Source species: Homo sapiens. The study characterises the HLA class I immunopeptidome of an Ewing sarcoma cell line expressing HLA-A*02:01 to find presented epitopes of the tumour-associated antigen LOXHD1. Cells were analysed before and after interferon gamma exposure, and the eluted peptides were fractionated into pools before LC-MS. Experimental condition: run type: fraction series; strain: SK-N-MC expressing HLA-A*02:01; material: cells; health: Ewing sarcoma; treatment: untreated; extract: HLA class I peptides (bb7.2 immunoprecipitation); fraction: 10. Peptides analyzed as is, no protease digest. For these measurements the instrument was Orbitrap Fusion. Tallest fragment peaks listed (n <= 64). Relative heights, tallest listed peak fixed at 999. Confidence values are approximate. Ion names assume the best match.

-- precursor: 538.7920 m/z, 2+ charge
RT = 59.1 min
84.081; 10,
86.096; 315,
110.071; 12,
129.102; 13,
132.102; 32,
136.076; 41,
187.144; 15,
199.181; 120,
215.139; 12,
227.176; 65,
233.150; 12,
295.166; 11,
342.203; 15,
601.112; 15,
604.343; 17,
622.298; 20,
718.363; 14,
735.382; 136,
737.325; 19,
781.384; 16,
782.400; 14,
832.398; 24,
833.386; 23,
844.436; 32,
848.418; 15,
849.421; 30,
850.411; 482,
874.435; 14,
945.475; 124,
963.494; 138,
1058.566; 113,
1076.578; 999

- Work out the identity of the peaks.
  86.096: immonium L/I
132.102: y1
199.181: a2
215.139: y2-H2O
227.176: b2
233.150: y2
342.203: b3
604.343: y5
718.363: y6-NH3
735.382: y6
832.398: y7-H2O
833.386: y7-NH3
844.436: b7
850.411: y7
945.475: b8
963.494: y8
1076.578: p

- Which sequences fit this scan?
  ILDMRTNTI [high]